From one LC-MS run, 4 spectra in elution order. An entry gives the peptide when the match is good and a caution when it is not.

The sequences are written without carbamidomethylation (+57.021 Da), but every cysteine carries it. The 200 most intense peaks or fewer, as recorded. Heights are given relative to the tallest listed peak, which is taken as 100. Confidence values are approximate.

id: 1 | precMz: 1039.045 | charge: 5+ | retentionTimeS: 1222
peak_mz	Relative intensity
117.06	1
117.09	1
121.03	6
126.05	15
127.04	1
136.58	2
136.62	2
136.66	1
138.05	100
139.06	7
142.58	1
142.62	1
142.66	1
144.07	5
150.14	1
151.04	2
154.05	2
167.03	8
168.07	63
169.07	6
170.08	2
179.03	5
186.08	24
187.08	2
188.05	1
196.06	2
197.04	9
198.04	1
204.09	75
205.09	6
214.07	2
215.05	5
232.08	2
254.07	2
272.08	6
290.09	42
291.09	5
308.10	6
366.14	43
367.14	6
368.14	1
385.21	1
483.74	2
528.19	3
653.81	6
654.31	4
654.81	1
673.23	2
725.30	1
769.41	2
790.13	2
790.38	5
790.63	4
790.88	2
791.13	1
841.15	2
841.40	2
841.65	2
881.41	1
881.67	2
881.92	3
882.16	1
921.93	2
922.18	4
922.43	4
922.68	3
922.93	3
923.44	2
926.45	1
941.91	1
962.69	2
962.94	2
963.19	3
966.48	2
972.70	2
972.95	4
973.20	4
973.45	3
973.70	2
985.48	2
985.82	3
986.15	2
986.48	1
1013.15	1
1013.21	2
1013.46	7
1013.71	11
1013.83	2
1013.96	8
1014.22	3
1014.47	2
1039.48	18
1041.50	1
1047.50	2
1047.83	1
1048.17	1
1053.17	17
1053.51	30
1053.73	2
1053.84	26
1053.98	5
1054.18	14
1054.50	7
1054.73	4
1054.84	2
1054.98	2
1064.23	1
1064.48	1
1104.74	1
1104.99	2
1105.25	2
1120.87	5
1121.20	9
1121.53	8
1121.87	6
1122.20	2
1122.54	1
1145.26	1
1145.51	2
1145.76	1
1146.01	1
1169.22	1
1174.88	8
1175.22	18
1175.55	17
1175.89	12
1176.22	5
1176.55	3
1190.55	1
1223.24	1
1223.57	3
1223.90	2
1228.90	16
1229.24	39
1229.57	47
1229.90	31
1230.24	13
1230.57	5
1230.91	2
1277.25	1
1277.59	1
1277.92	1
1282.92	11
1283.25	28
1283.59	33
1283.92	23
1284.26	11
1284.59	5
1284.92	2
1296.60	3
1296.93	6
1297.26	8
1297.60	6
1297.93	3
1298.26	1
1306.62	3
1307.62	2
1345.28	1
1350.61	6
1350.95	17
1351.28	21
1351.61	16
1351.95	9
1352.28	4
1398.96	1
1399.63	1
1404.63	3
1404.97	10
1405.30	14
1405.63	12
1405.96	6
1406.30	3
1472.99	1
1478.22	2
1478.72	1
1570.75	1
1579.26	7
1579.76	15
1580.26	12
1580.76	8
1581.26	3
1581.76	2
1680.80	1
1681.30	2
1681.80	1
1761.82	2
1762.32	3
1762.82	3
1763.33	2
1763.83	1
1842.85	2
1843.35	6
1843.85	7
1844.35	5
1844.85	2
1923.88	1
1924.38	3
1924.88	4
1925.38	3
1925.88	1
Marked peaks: none
Ranked matches: no confident match
Observed mass: 5190.189 Da

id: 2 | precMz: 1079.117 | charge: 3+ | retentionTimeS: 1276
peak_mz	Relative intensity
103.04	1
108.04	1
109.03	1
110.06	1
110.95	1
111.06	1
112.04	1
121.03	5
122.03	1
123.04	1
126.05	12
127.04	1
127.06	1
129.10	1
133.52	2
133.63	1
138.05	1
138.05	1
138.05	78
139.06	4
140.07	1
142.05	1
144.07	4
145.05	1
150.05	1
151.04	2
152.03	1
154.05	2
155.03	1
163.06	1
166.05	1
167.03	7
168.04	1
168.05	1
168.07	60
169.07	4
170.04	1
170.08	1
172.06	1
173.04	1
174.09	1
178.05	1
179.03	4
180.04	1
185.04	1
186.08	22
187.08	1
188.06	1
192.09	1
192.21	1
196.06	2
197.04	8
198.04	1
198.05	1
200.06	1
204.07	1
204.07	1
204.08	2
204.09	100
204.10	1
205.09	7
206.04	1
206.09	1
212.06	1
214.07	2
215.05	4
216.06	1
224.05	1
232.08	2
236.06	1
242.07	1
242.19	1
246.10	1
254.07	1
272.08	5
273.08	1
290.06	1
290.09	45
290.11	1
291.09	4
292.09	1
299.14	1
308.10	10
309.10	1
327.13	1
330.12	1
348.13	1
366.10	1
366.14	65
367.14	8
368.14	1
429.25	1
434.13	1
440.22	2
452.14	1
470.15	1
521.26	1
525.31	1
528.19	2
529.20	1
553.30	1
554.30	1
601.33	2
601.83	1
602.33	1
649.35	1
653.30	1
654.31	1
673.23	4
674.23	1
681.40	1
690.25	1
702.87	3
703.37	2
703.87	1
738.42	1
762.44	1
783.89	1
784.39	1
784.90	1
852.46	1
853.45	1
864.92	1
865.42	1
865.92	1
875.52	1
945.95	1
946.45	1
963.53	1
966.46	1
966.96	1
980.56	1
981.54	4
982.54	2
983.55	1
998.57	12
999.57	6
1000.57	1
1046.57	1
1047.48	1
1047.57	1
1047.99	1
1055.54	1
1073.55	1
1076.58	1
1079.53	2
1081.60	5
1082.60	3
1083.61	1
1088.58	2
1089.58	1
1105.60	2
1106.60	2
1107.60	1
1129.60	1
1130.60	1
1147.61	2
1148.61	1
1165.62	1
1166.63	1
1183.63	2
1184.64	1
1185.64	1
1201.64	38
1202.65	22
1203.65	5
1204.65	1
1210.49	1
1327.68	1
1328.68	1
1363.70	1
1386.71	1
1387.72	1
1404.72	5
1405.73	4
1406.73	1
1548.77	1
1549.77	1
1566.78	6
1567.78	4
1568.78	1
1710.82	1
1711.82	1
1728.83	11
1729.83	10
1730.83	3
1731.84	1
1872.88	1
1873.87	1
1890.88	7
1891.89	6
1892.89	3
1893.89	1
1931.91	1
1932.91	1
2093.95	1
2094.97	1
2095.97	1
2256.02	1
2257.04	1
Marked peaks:
- b3, 440.22
- b4, 553.30
- y1-H2O, 129.10
- a4, 525.31
- ox HexNAc fragment, 138.05
- ox HexNAc fragment, 144.07
- ox HexNAc-2H2O, 168.07
- ox HexNAc-H2O, 186.08
- ox HexNAc, 204.09
- ox NeuGc-H2O, 290.09
- ox NeuGc, 308.10
- ox HexHexNAc, 366.14
- ox Hex2HexNAc, 528.19
- Y1++, 601.33
- Y2++, 702.87
- Y3++, 783.89
- Y4++, 864.92
- Y0, 998.57
- Y1, 1201.64
- Y2, 1404.72
- Y3, 1566.78
- Y4, 1728.83
- Y5, 1890.88
- int. LK, 242.19
- ox HexNAc fragment isotope, 139.06
- ox HexNAc-2H2O isotope, 169.07
- ox HexNAc-H2O isotope, 187.08
- ox HexNAc isotope, 205.09
- ox HexNAc 2nd isotope, 206.09
- ox NeuGc-H2O isotope, 291.09
- ox NeuGc-H2O 2nd isotope, 292.09
- ox NeuGc isotope, 309.10
- ox HexHexNAc isotope, 367.14
- ox HexHexNAc 2nd isotope, 368.14
- ox Hex2HexNAc isotope, 529.20
- b4 isotope, 554.30
- Y1++ isotope, 601.83
- Y1++ 2nd isotope, 602.33
- Y2++ isotope, 703.37
- Y2++ 2nd isotope, 703.87
- Y3++ isotope, 784.39
- Y3++ 2nd isotope, 784.90
- Y4++ isotope, 865.42
- Y4++ 2nd isotope, 865.92
- Y0 isotope, 999.57
- Y0 2nd isotope, 1000.57
- Y1 isotope, 1202.65
- Y1 2nd isotope, 1203.65
- Y1 3rd isotope, 1204.65
- Y2 isotope, 1405.73
- Y2 2nd isotope, 1406.73
- Y3 isotope, 1567.78
- Y3 2nd isotope, 1568.78
- Y4 isotope, 1729.83
- Y4 2nd isotope, 1730.83
- Y4 3rd isotope, 1731.84
- Y5 isotope, 1891.89
- Y5 2nd isotope, 1892.89
- Y5 3rd isotope, 1893.89
Ranked matches:
1. YYLLKGN[+2236.7623]K (90%)
Monoisotopic mass: 3234.3219 Da | Backbone bonds with an ion: 2 of 7 | Observed mass: 3234.329 Da

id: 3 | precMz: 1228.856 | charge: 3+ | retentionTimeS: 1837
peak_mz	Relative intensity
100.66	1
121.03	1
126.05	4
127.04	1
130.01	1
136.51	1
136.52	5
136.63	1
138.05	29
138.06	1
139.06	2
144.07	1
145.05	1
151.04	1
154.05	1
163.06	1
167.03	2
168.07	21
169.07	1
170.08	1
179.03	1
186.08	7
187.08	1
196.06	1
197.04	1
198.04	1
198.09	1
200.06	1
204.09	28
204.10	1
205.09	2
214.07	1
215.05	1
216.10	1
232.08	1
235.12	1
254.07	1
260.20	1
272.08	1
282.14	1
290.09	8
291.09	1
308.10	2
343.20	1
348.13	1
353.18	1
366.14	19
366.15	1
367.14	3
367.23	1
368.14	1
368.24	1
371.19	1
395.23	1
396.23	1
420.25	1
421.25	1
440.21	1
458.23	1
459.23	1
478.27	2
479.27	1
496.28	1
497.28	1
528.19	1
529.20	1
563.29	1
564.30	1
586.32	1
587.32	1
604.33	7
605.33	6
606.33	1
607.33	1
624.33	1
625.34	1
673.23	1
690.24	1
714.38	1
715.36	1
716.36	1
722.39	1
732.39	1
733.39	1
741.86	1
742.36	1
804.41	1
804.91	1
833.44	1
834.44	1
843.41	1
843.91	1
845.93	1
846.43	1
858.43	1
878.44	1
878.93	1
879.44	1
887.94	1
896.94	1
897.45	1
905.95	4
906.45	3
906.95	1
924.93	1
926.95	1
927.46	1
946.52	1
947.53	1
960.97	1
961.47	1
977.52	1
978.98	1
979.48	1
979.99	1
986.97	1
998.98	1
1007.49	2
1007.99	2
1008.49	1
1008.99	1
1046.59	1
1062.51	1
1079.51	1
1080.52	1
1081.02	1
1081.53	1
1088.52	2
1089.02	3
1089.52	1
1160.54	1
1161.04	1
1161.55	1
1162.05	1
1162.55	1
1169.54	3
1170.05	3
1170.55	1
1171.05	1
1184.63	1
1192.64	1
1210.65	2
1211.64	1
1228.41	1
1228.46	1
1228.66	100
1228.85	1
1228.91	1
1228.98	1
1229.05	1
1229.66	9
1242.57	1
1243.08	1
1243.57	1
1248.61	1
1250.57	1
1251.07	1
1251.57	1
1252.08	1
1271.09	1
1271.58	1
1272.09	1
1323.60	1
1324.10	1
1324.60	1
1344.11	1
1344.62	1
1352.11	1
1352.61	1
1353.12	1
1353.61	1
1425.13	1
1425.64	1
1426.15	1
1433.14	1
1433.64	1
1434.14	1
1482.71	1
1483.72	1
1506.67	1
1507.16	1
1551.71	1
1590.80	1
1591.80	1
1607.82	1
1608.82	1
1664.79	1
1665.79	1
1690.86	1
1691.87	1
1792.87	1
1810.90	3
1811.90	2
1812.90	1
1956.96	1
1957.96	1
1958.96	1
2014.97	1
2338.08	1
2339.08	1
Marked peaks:
- y2, 260.20
- y13++, 732.39
- b6, 563.29
- b10-NH3++, 458.23
- ox HexNAc fragment, 138.05
- ox HexNAc fragment, 144.07
- ox HexNAc-2H2O, 168.07
- ox HexNAc-H2O, 186.08
- ox HexNAc, 204.09
- ox NeuGc-H2O, 290.09
- ox NeuGc, 308.10
- ox HexHexNAc, 366.14
- ox Hex2HexNAc, 528.19
- Y0++, 804.41
- Y1++, 905.95
- Y1+Fuc++, 978.98
- Y2++, 1007.49
- Y2+Fuc++, 1080.52
- Y3++, 1088.52
- Y4++, 1169.54
- Y5++, 1250.57
- Y0, 1607.82
- Y1, 1810.90
- Y1+Fuc, 1956.96
- int. PH, 235.12
- ox HexNAc fragment isotope, 139.06
- ox HexNAc-2H2O isotope, 169.07
- ox HexNAc-H2O isotope, 187.08
- ox HexNAc isotope, 205.09
- ox NeuGc-H2O isotope, 291.09
- ox HexHexNAc isotope, 367.14
- ox HexHexNAc 2nd isotope, 368.14
- ox Hex2HexNAc isotope, 529.20
- b6 isotope, 564.30
- Y0++ isotope, 804.91
- Y1++ isotope, 906.45
- Y1++ 2nd isotope, 906.95
- Y1+Fuc++ isotope, 979.48
- Y1+Fuc++ 2nd isotope, 979.99
- Y2++ isotope, 1007.99
- Y2++ 2nd isotope, 1008.49
- Y2++ 3rd isotope, 1008.99
- Y2+Fuc++ isotope, 1081.02
- Y2+Fuc++ 2nd isotope, 1081.53
- Y3++ isotope, 1089.02
- Y3++ 2nd isotope, 1089.52
- Y4++ isotope, 1170.05
- Y4++ 2nd isotope, 1170.55
- Y4++ 3rd isotope, 1171.05
- Y5++ isotope, 1251.07
- Y5++ 2nd isotope, 1251.57
- Y5++ 3rd isotope, 1252.08
- Y0 isotope, 1608.82
- Y1 isotope, 1811.90
- Y1 2nd isotope, 1812.90
- Y1+Fuc isotope, 1957.96
- Y1+Fuc 2nd isotope, 1958.96
Ranked matches:
1. GSALPHPSN[+2075.7299]ATWEIK with an M+1 precursor (90%)
Monoisotopic mass: 3682.5402 Da | Backbone bonds with an ion: 3 of 14 | Observed mass: 3683.546 Da (M+1 peak)

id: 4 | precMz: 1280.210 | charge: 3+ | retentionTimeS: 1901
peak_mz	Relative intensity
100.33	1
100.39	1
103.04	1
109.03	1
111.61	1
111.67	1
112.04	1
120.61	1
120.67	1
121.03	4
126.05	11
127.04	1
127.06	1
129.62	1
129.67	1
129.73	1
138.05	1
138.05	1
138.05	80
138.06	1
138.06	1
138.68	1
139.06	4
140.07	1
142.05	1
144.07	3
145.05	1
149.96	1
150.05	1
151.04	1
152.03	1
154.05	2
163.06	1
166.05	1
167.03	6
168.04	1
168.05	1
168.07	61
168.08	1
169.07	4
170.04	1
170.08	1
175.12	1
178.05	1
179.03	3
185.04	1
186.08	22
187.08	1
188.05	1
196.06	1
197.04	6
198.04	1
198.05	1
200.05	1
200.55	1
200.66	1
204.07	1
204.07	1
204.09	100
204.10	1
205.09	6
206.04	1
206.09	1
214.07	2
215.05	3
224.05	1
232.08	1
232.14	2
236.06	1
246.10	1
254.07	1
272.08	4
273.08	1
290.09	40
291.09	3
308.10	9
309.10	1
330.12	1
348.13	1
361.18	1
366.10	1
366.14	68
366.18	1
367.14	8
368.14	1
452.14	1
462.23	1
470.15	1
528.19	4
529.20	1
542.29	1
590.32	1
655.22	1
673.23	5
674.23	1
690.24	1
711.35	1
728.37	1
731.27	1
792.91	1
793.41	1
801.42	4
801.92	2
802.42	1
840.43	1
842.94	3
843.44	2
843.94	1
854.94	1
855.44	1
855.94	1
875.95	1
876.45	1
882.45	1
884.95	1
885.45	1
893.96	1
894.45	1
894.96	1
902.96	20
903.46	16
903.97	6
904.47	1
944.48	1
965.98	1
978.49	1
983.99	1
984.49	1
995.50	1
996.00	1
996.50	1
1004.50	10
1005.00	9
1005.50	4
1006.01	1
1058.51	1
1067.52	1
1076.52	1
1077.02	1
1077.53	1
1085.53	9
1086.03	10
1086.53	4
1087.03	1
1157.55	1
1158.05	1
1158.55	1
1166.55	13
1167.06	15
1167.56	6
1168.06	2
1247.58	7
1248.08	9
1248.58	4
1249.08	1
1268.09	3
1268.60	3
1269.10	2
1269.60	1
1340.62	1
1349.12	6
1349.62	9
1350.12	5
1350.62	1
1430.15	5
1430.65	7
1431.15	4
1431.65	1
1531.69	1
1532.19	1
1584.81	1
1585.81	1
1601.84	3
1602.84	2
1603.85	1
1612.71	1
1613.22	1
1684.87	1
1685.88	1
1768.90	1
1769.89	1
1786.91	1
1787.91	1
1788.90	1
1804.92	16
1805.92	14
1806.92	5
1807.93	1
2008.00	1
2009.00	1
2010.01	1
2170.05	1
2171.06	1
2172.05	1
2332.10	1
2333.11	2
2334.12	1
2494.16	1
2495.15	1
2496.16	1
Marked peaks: none
Ranked matches: no confident match
Observed mass: 3837.608 Da

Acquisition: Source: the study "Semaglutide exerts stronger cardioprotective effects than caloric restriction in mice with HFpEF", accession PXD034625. The sample is from Mus musculus. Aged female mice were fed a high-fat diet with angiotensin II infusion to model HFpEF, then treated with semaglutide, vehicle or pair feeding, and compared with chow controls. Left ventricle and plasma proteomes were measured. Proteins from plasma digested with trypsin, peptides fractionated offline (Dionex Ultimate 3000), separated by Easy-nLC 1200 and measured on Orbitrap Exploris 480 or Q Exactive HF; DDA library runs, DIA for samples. Proteolysis was carried out with trypsin. Fragmentation mode: HCD.